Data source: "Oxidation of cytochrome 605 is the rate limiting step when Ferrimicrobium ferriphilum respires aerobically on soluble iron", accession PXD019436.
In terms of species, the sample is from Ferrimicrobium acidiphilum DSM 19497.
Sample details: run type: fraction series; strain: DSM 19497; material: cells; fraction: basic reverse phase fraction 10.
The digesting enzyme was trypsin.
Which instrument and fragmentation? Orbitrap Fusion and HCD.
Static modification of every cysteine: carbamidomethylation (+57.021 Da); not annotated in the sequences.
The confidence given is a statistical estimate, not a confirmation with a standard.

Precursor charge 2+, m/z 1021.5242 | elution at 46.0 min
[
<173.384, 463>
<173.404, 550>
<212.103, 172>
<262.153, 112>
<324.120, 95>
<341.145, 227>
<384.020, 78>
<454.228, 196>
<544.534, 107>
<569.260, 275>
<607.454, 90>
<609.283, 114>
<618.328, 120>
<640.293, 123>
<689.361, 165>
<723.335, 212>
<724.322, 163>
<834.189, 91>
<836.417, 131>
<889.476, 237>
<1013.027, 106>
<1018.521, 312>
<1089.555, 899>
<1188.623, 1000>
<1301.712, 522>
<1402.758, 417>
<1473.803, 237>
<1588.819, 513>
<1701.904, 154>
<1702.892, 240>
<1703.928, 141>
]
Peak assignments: {"y2": 262.153, "y5": 618.328, "y6": 689.361, "y8": 889.476, "y9": 1018.521, "y10": 1089.555, "y11": 1188.623, "y12": 1301.712, "y13": 1402.758, "y14": 1473.803, "y15": 1588.819, "y16": 1701.904, "b2": 212.103, "b3": 341.145, "b4": 454.228, "b5": 569.260, "b6": 640.293, "b3-NH3": 324.120, "b7-H2O": 723.335, "b7-NH3": 724.322, "b8-H2O": 836.417, "parent-NH3^2+": 1013.027}
ID: NPELDATLVAQ[Deamidated]SIADQISR (prob. 0.99)
Mods: deamidation on Q11
Elemental formula: C86H144N24O33
Monoisotopic mass: 2041.0328 Da
Matched intensity: 77%
Bond coverage: 13 of 18
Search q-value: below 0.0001
Protein match: Small ribosomal subunit protein uS3 (rpsC, A0A0D8FWT4)
Position in protein: 108-126
Organism: Ferrimicrobium acidiphilum